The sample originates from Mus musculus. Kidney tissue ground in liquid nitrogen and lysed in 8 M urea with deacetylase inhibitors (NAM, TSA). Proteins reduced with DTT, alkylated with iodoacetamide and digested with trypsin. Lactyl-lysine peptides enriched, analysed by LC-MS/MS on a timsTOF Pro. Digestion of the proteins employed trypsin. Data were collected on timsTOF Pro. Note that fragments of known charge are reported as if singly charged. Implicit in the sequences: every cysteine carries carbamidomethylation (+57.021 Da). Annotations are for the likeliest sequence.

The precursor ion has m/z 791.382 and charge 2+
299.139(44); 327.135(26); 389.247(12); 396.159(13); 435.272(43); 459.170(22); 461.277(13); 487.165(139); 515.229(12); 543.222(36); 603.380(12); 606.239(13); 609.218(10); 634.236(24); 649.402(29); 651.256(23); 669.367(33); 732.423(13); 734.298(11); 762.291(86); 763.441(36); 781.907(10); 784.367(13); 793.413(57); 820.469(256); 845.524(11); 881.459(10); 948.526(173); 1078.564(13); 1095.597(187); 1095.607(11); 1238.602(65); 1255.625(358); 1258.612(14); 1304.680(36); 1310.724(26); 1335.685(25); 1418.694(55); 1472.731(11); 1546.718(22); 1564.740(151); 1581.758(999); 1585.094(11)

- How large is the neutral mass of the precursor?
  1580.749 Da, the result of (m/z minus 1.00728) times 2.

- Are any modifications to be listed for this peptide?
  Yes. Mods: hydroxyisobutyrylation on K8.

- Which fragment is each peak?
  y3 435.272, y4 649.402, y5 763.441, y6 820.469, y7 948.526, y8 1095.597, y9 1255.625, y10 1418.694, b2 327.135, b3 487.165, b4 634.236, b5 762.291, y8-NH3 1078.564, y9-NH3 1238.602, a2 299.139, a3 459.170, a4 606.239, a5 734.298, prec 1581.758

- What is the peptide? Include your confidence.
  YYCFQGNK[+86.0368]FLR
Reliability: highly likely

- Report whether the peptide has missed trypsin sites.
  Zero.

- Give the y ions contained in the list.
  y3, y4, y5, y6, y7, y8, y9 and y10.

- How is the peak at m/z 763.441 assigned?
  The annotation at m/z 763.441 is y5, which stands for the last 5 residues (NKFLR), charge 1+.